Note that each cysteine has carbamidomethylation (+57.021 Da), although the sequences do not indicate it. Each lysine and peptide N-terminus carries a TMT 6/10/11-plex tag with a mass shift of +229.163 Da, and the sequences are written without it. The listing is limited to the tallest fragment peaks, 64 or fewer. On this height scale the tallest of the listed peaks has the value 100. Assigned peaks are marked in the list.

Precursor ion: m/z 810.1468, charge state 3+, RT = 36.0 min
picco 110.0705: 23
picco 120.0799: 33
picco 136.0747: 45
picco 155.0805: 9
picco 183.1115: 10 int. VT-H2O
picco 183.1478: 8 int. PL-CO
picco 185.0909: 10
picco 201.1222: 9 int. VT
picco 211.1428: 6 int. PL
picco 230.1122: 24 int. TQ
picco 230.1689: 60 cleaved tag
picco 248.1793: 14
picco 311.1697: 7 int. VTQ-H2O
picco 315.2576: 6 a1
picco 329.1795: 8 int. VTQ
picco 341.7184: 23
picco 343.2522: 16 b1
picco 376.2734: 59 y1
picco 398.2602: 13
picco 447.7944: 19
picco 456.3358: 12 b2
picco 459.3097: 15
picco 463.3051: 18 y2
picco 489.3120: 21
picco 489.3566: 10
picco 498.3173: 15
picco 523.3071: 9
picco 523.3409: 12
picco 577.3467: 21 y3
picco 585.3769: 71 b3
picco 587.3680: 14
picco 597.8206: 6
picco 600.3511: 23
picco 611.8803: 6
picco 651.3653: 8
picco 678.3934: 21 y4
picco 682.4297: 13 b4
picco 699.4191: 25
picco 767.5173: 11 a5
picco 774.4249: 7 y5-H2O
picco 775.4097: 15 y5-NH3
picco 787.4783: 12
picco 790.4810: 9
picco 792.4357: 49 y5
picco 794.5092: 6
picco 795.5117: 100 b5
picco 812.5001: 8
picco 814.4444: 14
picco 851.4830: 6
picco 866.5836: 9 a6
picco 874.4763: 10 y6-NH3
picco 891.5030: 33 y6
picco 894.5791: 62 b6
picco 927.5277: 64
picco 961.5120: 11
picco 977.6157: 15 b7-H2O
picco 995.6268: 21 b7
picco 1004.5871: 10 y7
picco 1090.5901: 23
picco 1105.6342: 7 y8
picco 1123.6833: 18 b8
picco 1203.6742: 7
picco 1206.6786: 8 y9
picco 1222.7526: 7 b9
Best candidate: LLEPLVTQVTTLVNTNSK (weak, 55%); or LLEPLVTQVTTLVNTSNK (weak, 40%)
The fragments do not clearly separate these candidates.
Measured neutral mass: 2427.419 Da

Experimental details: Protein cleavage by trypsin. Ions fragmented via HCD.